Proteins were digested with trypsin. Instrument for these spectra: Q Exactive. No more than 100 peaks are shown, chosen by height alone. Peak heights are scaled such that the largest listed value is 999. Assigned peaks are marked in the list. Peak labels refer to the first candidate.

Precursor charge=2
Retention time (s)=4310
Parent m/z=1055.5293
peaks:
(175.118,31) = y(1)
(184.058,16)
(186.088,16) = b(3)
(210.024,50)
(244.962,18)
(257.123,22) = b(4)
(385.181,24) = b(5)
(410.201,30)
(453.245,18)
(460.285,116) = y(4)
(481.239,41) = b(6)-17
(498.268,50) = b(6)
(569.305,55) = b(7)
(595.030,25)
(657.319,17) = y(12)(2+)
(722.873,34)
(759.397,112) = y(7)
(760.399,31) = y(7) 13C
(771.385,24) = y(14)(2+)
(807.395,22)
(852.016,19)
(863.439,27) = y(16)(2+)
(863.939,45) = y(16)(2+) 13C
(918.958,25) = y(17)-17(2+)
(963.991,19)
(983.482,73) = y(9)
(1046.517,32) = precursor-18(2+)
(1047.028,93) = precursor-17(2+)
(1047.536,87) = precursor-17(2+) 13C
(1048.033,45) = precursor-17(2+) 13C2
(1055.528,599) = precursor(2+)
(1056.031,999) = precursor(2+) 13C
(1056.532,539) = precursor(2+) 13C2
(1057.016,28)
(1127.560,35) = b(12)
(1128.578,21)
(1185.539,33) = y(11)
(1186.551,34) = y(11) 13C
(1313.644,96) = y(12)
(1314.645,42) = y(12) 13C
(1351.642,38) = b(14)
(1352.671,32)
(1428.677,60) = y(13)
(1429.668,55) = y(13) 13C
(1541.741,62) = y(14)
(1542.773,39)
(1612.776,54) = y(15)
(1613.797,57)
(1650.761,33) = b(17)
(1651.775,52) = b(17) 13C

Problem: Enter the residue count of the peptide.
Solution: Residue count: 21.

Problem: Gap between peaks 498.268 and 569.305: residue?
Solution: Delta = 71.037; match: alanine (A) (residue mass 71.037).

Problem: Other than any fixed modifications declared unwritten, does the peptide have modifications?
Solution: Nope.

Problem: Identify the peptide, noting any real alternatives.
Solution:
- GGAAQLALDKSDSHPSDALTR | confident

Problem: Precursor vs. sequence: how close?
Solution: The calculated value is m/z 1055.5298, and the resulting error is -0.5 ppm.